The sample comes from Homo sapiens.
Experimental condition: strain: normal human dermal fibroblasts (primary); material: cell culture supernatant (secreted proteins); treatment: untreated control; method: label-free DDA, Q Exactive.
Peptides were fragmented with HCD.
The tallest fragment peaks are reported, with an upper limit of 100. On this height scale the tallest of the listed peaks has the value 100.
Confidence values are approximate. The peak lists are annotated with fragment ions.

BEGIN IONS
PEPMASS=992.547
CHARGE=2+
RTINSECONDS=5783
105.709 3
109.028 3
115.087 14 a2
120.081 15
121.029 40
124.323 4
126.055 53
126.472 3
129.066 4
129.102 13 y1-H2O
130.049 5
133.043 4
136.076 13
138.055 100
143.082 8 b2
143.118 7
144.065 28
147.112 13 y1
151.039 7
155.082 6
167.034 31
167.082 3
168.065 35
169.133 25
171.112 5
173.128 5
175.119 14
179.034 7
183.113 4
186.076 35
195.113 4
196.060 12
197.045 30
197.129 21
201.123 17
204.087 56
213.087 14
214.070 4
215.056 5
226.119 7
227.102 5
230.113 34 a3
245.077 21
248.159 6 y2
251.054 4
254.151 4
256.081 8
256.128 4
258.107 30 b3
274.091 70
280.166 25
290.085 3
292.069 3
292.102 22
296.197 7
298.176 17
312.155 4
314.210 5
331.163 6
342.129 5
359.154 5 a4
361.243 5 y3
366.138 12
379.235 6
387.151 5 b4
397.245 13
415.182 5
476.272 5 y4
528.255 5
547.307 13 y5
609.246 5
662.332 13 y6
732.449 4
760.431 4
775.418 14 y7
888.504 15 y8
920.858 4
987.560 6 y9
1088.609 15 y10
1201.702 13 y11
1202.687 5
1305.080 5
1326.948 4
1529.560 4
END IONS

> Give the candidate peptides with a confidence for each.
AADEPVTVLTVILDADLTK
Match confidence: very high

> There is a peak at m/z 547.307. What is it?
m/z 547.307 represents y5, namely the last 5 residues (ADLTK), charge 1+.

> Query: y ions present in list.
y1, y2, y3, y4, y5, y6, y7, y8, y9, y10 and y11.

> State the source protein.
Dystroglycan 1 (DAG1, Q14118), residues 183 to 201.

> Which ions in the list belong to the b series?
b2, b3 and b4.